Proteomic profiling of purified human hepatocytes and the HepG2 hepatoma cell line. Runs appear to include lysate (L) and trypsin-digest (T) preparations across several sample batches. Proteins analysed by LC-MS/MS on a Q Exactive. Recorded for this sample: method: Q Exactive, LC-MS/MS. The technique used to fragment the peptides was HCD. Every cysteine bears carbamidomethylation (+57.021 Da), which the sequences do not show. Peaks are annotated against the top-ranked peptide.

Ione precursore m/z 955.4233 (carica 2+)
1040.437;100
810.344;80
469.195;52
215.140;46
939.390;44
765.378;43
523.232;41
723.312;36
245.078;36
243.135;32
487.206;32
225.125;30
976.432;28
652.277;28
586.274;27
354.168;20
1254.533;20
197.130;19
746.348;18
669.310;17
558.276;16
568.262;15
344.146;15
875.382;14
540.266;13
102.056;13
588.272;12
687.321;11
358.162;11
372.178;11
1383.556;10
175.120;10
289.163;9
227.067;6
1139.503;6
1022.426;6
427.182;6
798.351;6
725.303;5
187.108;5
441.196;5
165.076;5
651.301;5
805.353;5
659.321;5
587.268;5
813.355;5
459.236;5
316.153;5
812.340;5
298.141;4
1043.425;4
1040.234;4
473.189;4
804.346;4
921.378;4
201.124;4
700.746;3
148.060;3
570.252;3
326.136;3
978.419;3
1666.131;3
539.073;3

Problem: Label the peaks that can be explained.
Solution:
175.120,y1
289.163,y2
523.232,y4
652.277,y5
723.312,y6
810.344,y7
939.390,y8
1040.437,y9
1139.503,y10
570.252,y10++
1254.533,y11
813.355,y14++
459.236,y4-CH4SO
588.272,y5-CH4SO
746.348,y7-CH4SO
921.378,y8-H2O
976.432,y9-CH4SO
1022.426,y9-H2O
804.346,y14-H2O++
298.141,int DVT-H2O
316.153,int DVT
326.136,int EDV-H2O
344.146,int EDV
354.168,int ELE-H2O
358.162,int LED
372.178,int ELE
487.206,int ELED
102.056,Imm-E

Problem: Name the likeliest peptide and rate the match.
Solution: QRELEDVTESAESM[Oxidation]NR
Estimated confidence: 90%
Not ruled out: none close

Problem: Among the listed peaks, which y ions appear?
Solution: y1, y2, y4, y5, y6, y7, y8, y9, y10, y11 and y14.

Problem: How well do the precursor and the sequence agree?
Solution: The deviation from the calculated m/z of 955.4314 is -8.5 ppm.